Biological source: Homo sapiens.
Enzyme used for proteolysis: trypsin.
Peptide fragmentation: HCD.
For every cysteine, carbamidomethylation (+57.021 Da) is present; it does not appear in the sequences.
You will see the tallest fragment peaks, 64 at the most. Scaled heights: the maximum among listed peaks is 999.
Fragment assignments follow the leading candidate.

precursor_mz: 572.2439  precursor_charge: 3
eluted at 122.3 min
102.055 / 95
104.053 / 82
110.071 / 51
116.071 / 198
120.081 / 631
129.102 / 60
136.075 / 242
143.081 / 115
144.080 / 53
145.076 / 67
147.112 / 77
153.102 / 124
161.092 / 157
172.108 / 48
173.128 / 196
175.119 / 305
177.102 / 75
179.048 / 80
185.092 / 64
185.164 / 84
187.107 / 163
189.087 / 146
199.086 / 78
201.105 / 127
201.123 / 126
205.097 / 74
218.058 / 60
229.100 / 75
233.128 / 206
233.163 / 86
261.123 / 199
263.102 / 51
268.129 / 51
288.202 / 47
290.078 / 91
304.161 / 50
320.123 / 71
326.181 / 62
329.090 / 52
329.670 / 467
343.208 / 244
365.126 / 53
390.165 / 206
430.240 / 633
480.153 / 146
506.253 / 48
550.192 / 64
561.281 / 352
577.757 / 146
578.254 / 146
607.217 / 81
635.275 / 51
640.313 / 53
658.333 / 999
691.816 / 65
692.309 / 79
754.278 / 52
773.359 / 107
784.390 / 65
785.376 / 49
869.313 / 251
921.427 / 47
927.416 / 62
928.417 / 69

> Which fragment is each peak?
- 175.12: y1 +R
- 343.21: y3 +PA
- 172.11: y3²⁺
- 430.24: y4 +S
- 561.28: y5 +M
- 658.33: y6 +P
- 329.67: y6²⁺
- 773.36: y7 +D
- 189.09: b2 +ST
- 326.18: y3-NH3
- 268.13: b3-H2O
- 161.09: a2
- 177.10: internal-GF-CO
- 185.09: internal-SP
- 201.11: internal-PM-CO
- 205.10: internal-GF
- 218.06: internal-CG
- 229.10: internal-PM
- 233.13: internal-PY-CO
- 261.12: internal-PY
- 263.10: internal-FD
- 290.08: internal-EC
- 320.12: internal-GFD
- 365.13: internal-CGF
- 390.17: internal-PYE
- 480.15: internal-CGFD
- 550.19: internal-PYEC
- 607.22: internal-PYECG
- 102.06: immonium E
- 104.05: immonium M
- 120.08: immonium F
- 136.08: immonium Y

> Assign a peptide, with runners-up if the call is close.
{"STPYECGFDPMSPAR": "99%"}

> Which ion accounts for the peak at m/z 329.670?
m/z 329.670, ion y6²⁺, the last 6 residues (PMSPAR), charge 2+.

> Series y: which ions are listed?
y1, y3, y4, y5, y6 and y7.